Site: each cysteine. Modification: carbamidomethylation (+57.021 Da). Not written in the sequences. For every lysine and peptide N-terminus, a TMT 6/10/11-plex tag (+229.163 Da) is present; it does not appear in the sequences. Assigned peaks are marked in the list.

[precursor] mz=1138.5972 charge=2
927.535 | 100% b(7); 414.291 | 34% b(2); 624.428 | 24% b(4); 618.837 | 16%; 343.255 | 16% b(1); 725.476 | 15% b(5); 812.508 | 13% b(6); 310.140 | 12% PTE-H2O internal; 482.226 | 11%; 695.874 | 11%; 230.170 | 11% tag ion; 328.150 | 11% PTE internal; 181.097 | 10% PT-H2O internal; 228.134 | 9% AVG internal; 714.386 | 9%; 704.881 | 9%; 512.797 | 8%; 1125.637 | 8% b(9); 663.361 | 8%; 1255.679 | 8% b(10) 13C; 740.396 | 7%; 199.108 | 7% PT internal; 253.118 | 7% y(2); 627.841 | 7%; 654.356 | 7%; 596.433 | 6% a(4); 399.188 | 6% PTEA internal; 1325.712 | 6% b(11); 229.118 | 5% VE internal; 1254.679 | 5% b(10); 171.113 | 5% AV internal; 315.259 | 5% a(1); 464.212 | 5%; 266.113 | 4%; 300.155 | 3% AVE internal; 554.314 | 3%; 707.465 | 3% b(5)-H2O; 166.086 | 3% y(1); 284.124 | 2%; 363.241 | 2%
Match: LAPITSDPTEATAVGAVEASF, firm, 99%
Modifications: only the fixed ones; Molecular formula: C98[13C]4H163N22[15N]O35; Calculated monoisotopic mass: 2275.1786 Da; Intensity explained: 75%; Bonds covered: 11 of 20; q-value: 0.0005; Protein: Pyruvate kinase PKM (PKM, P14618); Precursor neutral mass: 2275.180 Da

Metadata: The material is from Homo sapiens. Enzyme used for proteolysis: trypsin. Data were collected with HCD fragmentation on Q Exactive.